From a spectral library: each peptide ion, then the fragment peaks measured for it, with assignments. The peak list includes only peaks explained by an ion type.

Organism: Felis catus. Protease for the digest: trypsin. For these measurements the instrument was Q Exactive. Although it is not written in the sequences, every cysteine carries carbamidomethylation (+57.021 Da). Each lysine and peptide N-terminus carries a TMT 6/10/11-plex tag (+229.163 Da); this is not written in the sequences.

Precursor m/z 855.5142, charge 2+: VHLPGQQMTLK
110.072 14 Imm-H
230.171 100 whole tag
301.244 21 a1+
329.239 34 b1+
376.276 39 y1+
438.303 10 a2+
466.298 61 b2+
489.359 7 y2+
551.386 10 a3+
552.295 9 b8-NH3++
579.382 30 b3+
590.408 8 y3+
1131.643 50 y8+
Est. probability: 0.99

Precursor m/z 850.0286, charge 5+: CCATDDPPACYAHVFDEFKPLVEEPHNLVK
110.072 46 Imm-H
133.043 5 Imm-C(cam)
136.076 8 Imm-Y
207.124 11 int. PH-CO
209.104 6 int. AH
209.140 7 int. HV-CO
211.144 4 int. PL
230.170 28 whole tag
235.119 21 int. PH
237.135 6 int. HV
252.110 4 int. HN
266.151 6 int. PPA
329.128 4 int. PAC
332.109 5 int. TDD
349.162 6 int. PHN
372.167 4 int. YAH
376.276 32 y1+
390.201 6 b1+
420.269 11 y5++
426.181 4 int. PPAC
468.796 25 y6++
475.345 36 y2+
550.231 8 b2+
588.429 22 y3+
621.270 12 b3+
685.444 4 y4-NH3+
702.472 36 y4+
722.315 5 b4+
752.442 4 y11++
800.454 6 y16+++
833.477 4 y17+++
837.343 17 b5+
839.530 7 y5+
874.855 4 b13++
879.163 4 y18+++
934.360 4 b6-H2O+
936.584 11 y6+
952.371 100 b6+
1049.418 5 b7+
1066.574 5 y23+++
1104.187 6 b24+++
1217.516 4 b9+
Est. probability: 0.99

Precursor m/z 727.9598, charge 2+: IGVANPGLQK
101.072 7 Imm-Q
230.170 100 whole tag
315.260 7 a1+
343.254 7 b1+
376.276 56 y1+
400.275 6 b2+
471.349 3 a3+
499.342 5 b3+
570.380 4 b4+
674.440 2 y4+
684.425 9 b5+
771.493 12 y5+
885.541 2 y6+
Est. probability: 0.98

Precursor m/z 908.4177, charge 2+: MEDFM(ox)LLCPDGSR
112.087 9 Imm-R-NH3
120.081 18 Imm-F
133.043 9 Imm-C(cam)
158.092 8 y1-NH3+
175.119 20 y1+
230.170 100 whole tag
319.172 51 y3+
333.214 3 a1+
361.210 7 b1+
514.222 8 y5-NH3+
531.251 3 y5+
605.275 26 b3+
752.340 7 b4+
876.418 46 precursor-CH4SO++
Est. probability: 0.98

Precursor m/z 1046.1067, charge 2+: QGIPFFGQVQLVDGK
101.072 4 Imm-Q
120.081 8 Imm-F
186.088 4 int. GQ
217.134 11 int. PF-CO
228.135 3 int. QV
230.170 63 whole tag
245.128 13 int. PF
330.234 17 a1+
333.156 5 int. FGQ
358.229 39 b1+
376.276 11 y1+
387.257 5 a2+
392.196 5 int. PFF
415.250 99 b2+
433.298 90 y2+
449.220 3 int. PFFG
500.340 66 a3+
528.335 100 b3+
548.325 26 y3+
577.276 10 int. PFFGQ
625.390 3 b4+
647.394 16 y4+
676.346 7 int. PFFGQV
744.461 5 a5+
760.479 13 y5+
772.456 10 b5+
782.441 4 y12++
870.526 3 y6-H2O+
871.509 5 y6-NH3+
888.535 11 y6+
891.532 5 a6+
919.525 8 b6+
976.541 4 b7+
987.604 6 y7+
1037.095 2 precursor-H2O++
1037.602 4 precursor-H2O++ isotope
1104.601 8 b8+
1115.661 3 y8+
1172.686 10 y9+
1203.679 5 b9+
1319.758 6 y10+
1444.817 3 b11+
1563.877 28 y12+
1658.920 6 b13+
Est. probability: 0.99